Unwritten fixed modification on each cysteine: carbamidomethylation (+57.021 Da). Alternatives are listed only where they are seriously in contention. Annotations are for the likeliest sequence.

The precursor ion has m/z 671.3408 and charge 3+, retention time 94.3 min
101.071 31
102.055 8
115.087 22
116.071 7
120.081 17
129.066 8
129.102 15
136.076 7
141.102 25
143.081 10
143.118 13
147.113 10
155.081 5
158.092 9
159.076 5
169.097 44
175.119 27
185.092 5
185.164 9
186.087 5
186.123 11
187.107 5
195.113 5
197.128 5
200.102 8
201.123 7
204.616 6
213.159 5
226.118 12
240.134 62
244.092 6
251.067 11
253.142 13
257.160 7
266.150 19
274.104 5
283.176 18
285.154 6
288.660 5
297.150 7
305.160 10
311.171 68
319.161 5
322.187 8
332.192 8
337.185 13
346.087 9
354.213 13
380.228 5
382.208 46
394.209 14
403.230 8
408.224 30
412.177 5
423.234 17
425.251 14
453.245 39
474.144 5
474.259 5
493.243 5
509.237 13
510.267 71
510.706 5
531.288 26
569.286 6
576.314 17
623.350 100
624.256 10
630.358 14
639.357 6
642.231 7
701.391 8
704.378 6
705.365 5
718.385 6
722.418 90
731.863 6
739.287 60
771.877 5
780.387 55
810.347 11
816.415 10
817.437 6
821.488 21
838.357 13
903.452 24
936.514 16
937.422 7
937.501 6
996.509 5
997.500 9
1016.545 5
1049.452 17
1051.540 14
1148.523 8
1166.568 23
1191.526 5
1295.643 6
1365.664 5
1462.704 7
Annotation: y1 +R 175.119; y2 +F 322.187; y3 +T 423.234; y4 +S 510.267; y5 +L 623.350; y6 +V 722.418; y7 +V 821.488; y8 +D 936.514; y9 +D 1051.540; y10 +D 1166.568; y12 +AQ 1365.664; y13 +P 1462.704; y13 2+ 731.863; y14 2+ +P 780.387; b2 +AA 143.081; b3 +P 240.134; b4 +A 311.171; b5 +A 382.208; b6 +A 453.245; b9 +PPA 718.385; b13 1191.526; y1-NH3 158.092; y2-NH3 305.160; y4-NH3 493.243; y14-NH3 2+ 771.877; a2 115.087; a4 283.176; a5 354.213; a6 425.251; int(AP-CO) 141.102; int(AP) 169.097; int(VL-CO) 185.164; int(PP) 195.113; int(AQ) 200.102; int(LS) 201.123; int(VL) 213.159; int(QD) 244.092; int(APP) 266.150; int(AAPP) 337.185; int(DDD) 346.087; int(PPAQ) 394.209; int(PAAAP) 408.224; int(QDDD) 474.144; int(PPAQD) 509.237; imm(Q) 101.071; imm(F) 120.081
Peptide matches:
1. AAPAAAPPAQDDDVVLSTFR [99%]
PTMs: none
Error: -0.2 ppm
Backbone bonds with an ion: 18 of 19
Taxon: Chlorella vulgaris
Precursor neutral mass: 2011.001 Da

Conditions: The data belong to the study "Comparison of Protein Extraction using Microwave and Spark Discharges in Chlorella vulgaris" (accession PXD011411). Source species: Chlorella vulgaris. Conditions of this sample: material: whole cells; treatment: spark discharge; extract: pellet; time: directly processed. The proteins underwent trypsin digestion. Acquired on Q Exactive with HCD.